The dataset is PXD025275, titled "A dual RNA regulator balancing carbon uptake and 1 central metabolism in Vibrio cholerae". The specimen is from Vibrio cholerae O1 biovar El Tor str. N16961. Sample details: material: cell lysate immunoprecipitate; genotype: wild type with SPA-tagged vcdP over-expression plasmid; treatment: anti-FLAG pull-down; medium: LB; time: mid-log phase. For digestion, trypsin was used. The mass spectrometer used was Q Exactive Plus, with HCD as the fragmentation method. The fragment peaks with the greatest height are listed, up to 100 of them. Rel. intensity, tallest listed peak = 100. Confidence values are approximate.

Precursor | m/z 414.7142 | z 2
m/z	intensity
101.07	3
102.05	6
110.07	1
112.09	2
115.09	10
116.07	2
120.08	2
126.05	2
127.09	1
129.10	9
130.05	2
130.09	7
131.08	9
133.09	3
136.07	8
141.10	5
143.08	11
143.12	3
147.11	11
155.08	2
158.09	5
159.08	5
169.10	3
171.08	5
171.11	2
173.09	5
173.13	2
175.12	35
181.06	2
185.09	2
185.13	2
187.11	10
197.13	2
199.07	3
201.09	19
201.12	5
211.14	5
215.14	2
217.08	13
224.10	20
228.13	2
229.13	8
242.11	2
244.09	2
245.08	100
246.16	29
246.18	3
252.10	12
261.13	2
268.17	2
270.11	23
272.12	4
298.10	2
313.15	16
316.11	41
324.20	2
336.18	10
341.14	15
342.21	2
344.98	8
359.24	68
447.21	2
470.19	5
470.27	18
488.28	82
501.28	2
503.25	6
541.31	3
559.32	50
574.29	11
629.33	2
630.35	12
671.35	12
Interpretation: NEPEAIR 55%
Matched peaks: 175.12 y1+, 359.24 y3+, 488.28 y4+, 244.09 b2+, 341.14 b3+, 470.19 b4+, 158.09 y1-NH3+, 342.21 y3-NH3+, 470.27 y4-H2O+, 313.15 a3+, 102.05 imm E, 112.09 imm R-NH3